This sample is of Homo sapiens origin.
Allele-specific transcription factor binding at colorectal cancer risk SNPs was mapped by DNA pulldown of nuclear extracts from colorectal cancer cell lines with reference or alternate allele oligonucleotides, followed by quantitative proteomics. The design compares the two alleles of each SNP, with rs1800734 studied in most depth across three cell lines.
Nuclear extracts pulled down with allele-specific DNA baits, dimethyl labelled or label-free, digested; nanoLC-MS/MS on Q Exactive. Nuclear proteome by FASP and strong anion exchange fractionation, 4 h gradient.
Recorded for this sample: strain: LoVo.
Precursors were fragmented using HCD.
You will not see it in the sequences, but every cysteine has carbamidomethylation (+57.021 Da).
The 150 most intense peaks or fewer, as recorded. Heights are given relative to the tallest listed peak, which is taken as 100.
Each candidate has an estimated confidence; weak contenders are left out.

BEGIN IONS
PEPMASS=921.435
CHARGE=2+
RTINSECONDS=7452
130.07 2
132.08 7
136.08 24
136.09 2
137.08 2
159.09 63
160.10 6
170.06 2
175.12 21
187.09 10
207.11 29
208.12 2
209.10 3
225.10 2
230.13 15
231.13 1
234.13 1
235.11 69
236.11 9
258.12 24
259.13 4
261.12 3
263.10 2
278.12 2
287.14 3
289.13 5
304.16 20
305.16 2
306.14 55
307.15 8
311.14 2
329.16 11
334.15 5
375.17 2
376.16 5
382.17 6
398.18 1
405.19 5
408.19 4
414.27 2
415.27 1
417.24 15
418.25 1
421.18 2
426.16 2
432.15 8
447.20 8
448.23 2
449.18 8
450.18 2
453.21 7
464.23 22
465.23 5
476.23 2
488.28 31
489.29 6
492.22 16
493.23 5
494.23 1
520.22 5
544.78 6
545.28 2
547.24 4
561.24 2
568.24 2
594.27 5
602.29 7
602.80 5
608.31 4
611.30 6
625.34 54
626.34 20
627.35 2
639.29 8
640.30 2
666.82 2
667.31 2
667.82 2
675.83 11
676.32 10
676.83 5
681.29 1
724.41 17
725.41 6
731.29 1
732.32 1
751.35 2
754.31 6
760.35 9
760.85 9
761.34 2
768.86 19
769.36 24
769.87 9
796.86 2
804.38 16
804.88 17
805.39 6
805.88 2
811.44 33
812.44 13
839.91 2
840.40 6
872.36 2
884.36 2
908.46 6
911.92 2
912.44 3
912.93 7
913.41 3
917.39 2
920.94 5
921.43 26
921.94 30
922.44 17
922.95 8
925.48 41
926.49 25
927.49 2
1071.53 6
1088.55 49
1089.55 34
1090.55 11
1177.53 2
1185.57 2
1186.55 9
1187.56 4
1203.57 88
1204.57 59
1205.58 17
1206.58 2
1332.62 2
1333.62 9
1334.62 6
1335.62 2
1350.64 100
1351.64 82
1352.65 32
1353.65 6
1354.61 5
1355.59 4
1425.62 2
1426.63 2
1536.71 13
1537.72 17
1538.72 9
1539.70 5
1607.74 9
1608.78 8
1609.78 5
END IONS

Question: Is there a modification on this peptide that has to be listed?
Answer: No modifications to list.

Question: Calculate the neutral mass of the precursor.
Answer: The calculation (m/z − 1.00728) × 2 returns 1840.855 Da.

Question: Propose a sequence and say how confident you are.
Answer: YAAWFDYNSVHAIER [0.99]

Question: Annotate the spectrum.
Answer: y11 (1350.64), y10 (1203.57), y11 13C (1351.64), b2 (235.11), Imm-W (159.09), y10 13C (1204.57), b3 (306.14), y5 (625.34), y9 (1088.55), y8 (925.48), y9 13C (1089.55), y7 (811.44), y11 13C2 (1352.65), y4 (488.28), parent 2+ 13C (921.94), a2 (207.11), parent 2+ (921.43), y8 13C (926.49), Imm-Y (136.08), int. AW (258.12), y12 2+ 13C (769.36), a4 (464.23), y1 (175.12), y5 13C (626.34), y2 (304.16), y12 2+ (768.86), y13 2+ 13C (804.88), y12 13C (1537.72), y10 13C2 (1205.58), parent 2+ 13C2 (922.44), y6 (724.41), b4 (492.22), y13 2+ (804.38), int. AW-CO (230.13), y3 (417.24), y12 (1536.71), y7 13C (812.44), y11 2+ (675.83), y9 13C2 (1090.55), int. AAW (329.16), y11 2+ 13C (676.32), y10-NH3 (1186.55), b2 13C (236.11), y12 13C2 (1538.72), y11-NH3 (1333.62), y12-NH3 2+ (760.35), y12-NH3 2+ 13C (760.85), y12 2+ 13C2 (769.87), int. WFD (449.18), b3 13C (307.15), b5 (639.29), y10 2+ (602.29), a5 (611.30), y9 2+ (544.78), y4 13C (489.29), y11-NH3 13C (1334.62), y6 13C (725.41), y8-NH3 (908.46), y13 2+ 13C2 (805.39), y11 13C3 (1353.65), Imm-W 13C (160.10), y9-NH3 (1071.53), b6 (754.31), int. WF (334.15), int. AWFD (520.22), a4 13C (465.23), b4 13C (493.23), int. AWF (405.19), y10 2+ 13C (602.80), int. AW 13C (259.13), y10-NH3 13C (1187.56), y5-NH3 (608.31), int. HA (209.10), y2-NH3 (287.14), parent-H2O 2+ (912.44), y10-H2O (1185.57), y11-NH3 2+ (667.31), b12 (1425.62), y9 2+ 13C (545.28), int. FD (263.10), y10 13C3 (1206.58), y14 2+ (839.91), a2 13C (208.12), y8 13C2 (927.49), y11-NH3 2+ 13C (667.82), b7 (917.39), y11-NH3 13C2 (1335.62), b12 13C (1426.63), y2 13C (305.16), y13 2+ 13C3 (805.88), int. AAWF (476.23), int. YN (278.12), b13-NH3 2+ (761.34), y11-H2O 2+ (666.82), Imm-Y 13C (137.08), int. WFD 13C (450.18), y5 13C2 (627.35), b5 13C (640.30), int. FDY (426.16), b4 13C2 (494.23), y3 13C (418.25), int. AW-CO 13C (231.13)

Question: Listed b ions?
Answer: b2, b3, b4, b5, b6, b7 and b12.